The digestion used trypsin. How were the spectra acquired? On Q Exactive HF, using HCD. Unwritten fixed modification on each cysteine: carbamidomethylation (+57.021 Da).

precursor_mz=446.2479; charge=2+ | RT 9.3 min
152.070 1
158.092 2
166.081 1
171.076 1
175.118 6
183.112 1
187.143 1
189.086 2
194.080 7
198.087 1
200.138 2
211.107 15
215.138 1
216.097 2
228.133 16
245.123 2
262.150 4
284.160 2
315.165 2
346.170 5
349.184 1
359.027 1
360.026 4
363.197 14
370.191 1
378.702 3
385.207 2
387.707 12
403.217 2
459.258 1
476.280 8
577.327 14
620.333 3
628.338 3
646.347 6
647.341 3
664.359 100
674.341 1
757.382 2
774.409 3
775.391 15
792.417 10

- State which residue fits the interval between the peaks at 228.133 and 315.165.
  Gap: 87.032 | Match: serine (S) | Residue mass: 87.032

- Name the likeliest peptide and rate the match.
  VQSTITSR
Match confidence: 0.99

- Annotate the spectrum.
  y1-NH3 158.092
int ST-H2O 171.076
y1 175.118
int TI-CO 187.143
int ST 189.086
int QS-H2O 198.087
a2 200.138
b2-NH3 211.107
int TI 215.138
int QS 216.097
b2 228.133
y2-NH3 245.123
y2 262.150
b3 315.165
y3-NH3 346.170
y3 363.197
y7-H2O++ 387.707
int STIT 403.217
y4-NH3 459.258
y4 476.280
y5 577.327
y6-H2O 646.347
y6 664.359
y7-H2O 774.409
y7-NH3 775.391
y7 792.417

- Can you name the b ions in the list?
  b2 and b3.